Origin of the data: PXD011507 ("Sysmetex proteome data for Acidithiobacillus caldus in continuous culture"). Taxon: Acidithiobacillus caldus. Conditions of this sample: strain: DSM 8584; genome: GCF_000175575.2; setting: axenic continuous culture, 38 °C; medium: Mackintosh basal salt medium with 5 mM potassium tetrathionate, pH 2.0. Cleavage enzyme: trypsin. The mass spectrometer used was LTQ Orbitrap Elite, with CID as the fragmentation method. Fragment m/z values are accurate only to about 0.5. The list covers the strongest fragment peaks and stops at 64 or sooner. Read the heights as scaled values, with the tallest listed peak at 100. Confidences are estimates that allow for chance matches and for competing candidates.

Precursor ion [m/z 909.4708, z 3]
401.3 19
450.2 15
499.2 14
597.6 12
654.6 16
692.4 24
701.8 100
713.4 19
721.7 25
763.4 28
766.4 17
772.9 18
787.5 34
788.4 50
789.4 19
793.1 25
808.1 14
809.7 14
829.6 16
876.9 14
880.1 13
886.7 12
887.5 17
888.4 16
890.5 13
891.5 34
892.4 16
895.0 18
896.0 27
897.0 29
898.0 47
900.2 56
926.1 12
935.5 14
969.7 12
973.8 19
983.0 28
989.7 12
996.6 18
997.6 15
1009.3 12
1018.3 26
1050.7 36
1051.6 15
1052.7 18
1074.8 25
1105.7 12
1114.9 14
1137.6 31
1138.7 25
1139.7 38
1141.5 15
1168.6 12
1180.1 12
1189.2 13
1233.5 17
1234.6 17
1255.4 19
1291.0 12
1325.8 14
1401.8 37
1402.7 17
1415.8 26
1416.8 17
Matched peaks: 450.2 [y4], 692.4 [y6 +LE], 763.4 [y7 +A], 989.7 [y9 +LL], 1401.8 [y13], 701.8 [y13++], 809.7 [y15++ +SE], 996.6 [b9], 1325.8 [b12 +LSE], 926.1 [b17++], 983.0 [b18++ +L], 1018.3 [b19++ +A], 1074.8 [b20++ +L], 1291.0 [b24++], 1233.5 [b23++ or y11], 1402.7 [y13 isotope]
Match: AIAREEQVVLSEPAEDLLALEGMDK [strong]
Monoisotopic mass: 2725.3844 Da; Cleavages seen: 10 of 24; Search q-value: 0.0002; From protein: Transcription termination/antitermination protein NusA (nusA, A0A1E7YJS0); Measured neutral mass: 2725.391 Da; Order taken from the database: A1-V9, S11-E12, P13-D16, G22-D24